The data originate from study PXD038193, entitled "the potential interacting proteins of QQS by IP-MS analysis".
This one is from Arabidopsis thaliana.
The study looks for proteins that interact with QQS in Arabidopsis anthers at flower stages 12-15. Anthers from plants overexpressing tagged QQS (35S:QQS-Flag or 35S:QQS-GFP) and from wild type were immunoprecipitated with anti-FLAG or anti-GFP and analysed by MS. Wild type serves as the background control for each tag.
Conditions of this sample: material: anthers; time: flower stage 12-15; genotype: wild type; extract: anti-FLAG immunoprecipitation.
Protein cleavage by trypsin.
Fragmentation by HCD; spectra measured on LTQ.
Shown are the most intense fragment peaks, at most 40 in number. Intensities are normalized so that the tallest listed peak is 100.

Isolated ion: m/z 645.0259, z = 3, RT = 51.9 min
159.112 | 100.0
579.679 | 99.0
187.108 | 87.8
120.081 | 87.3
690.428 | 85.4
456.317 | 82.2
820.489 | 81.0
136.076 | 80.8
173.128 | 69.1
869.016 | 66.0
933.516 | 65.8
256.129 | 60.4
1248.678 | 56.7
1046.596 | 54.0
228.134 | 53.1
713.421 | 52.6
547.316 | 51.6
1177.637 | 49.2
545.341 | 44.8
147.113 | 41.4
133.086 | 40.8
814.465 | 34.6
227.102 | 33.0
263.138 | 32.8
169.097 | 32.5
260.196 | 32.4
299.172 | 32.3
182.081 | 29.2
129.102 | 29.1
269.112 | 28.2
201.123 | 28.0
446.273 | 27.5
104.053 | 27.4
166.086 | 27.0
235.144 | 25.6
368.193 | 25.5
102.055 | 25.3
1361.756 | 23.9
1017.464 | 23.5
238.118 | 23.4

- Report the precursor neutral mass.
  Result 1932.056 Da; calc: (m/z − 1.00728) × 3.

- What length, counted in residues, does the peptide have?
  Residue count: 19.

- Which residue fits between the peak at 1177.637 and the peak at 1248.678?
  Delta = 71.041; match: alanine (A) (residue mass 71.037).

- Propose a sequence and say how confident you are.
  VSSAGGLLAMLNEPHPVLK (almost certain, 99%)

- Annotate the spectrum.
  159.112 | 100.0 a2
579.679 | 99.0 n/a
187.108 | 87.8 b2
120.081 | 87.3 n/a
690.428 | 85.4 y6
456.317 | 82.2 y4
820.489 | 81.0 n/a
136.076 | 80.8 n/a
173.128 | 69.1 n/a
869.016 | 66.0 n/a
933.516 | 65.8 y8
256.129 | 60.4 b3-H2O
1248.678 | 56.7 y11
1046.596 | 54.0 y9
228.134 | 53.1 int. LN
713.421 | 52.6 n/a
547.316 | 51.6 n/a
1177.637 | 49.2 y10
545.341 | 44.8 n/a
147.113 | 41.4 y1
133.086 | 40.8 n/a
814.465 | 34.6 n/a
227.102 | 33.0 int. EP
263.138 | 32.8 n/a
169.097 | 32.5 b2-H2O
260.196 | 32.4 y2
299.172 | 32.3 int. AGGL
182.081 | 29.2 n/a
129.102 | 29.1 y1-H2O
269.112 | 28.2 n/a
201.123 | 28.0 n/a
446.273 | 27.5 n/a
104.053 | 27.4 imm(M)
166.086 | 27.0 n/a
235.144 | 25.6 n/a
368.193 | 25.5 n/a
102.055 | 25.3 imm(E)
1361.756 | 23.9 y12
1017.464 | 23.5 n/a
238.118 | 23.4 n/a

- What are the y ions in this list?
  y1, y2, y4, y6, y8, y9, y10, y11 and y12.

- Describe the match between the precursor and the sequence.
  We calculate m/z 645.0240, so the error is +2.9 ppm.

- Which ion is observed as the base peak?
  m/z 159.112 corresponds to a2, i.e. the first 2 residues (VS), charge 1+, minus CO.